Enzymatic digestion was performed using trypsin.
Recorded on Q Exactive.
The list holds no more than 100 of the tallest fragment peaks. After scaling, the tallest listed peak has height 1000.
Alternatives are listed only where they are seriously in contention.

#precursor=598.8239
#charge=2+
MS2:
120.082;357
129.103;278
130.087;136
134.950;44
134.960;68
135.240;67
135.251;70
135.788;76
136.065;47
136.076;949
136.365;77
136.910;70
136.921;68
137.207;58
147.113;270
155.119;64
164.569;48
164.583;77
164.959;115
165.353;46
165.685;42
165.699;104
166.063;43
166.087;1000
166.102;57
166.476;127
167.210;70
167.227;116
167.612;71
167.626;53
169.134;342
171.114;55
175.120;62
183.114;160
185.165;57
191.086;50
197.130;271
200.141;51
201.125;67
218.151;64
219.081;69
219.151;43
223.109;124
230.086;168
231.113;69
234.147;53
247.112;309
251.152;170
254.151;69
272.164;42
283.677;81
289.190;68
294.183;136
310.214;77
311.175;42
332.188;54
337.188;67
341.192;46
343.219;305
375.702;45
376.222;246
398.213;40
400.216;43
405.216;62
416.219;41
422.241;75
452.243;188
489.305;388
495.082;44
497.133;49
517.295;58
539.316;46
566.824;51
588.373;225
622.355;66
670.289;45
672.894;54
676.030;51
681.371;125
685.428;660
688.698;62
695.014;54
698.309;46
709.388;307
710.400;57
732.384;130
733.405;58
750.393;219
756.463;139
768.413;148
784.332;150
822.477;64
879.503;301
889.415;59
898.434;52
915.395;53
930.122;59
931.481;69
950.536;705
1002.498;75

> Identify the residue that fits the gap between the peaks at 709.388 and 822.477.
The observed gap, 113.089, agrees with the residue mass of leucine or isoleucine (L/I), 113.084.

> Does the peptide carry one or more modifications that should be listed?
Affirmative: oxidation on M2.

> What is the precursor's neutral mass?
1195.633 Da, the result of (m/z minus 1.00728) times 2.

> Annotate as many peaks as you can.
120.082 immonium F | 129.103 y1-18 | 130.087 y1-17 | 147.113 y1 | 183.114 b2-64 | 247.112 b2 | 254.151 b3-64 | 294.183 y2 | 311.175 b4-64 | 405.216 y3-17 | 416.219 internal SSLQ | 422.241 y3 | 566.824 prec-64(2+) | 622.355 y5 | 709.388 y6 | 822.477 y7 | 879.503 y8 | 950.536 y9

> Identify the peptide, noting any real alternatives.
VM(+15.99)AGLSSLQFK
Estimated probability: 99%